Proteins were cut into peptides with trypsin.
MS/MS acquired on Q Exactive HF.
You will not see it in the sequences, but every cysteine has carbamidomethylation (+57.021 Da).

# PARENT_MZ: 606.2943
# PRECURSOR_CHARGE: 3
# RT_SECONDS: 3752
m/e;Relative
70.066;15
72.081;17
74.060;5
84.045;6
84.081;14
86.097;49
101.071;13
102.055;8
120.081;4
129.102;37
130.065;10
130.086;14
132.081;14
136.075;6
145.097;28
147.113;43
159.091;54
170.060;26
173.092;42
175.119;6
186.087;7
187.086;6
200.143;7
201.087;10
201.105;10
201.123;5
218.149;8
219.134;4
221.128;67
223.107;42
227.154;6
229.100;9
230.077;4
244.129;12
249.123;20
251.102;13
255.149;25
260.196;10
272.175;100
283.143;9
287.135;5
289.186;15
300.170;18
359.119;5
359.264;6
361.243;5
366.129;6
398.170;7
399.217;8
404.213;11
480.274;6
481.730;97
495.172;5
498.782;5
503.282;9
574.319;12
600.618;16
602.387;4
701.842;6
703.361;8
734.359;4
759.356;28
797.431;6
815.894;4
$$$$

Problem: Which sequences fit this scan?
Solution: WIDNEKEAQEAVDAAK
Certainty: 0.99
Lower-ranked matches: none in contention

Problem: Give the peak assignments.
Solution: 147.113 is y1, 74.060 is y1^2, 218.149 is y2, 289.186 is y3, 145.097 is y3^2, 404.213 is y4, 503.282 is y5, 574.319 is y6, 703.361 is y7, 701.842 is y13^2, 759.356 is y14^2, 815.894 is y15^2, 300.170 is b2, 129.102 is y1-H2O, 130.086 is y1-NH3, 201.123 is y2-NH3, 272.175 is a2, 600.618 is precursor-NH3^3, 173.092 is internal EA-CO, 201.087 is internal EA, 230.077 is internal DN, 359.119 is internal DNE, 72.081 is Imm-V, 84.045 is Imm-E-H2O, 84.081 is Imm-K-NH3, 86.097 is Imm-L/I, 101.071 is Imm-Q, 102.055 is Imm-E, 159.091 is Imm-W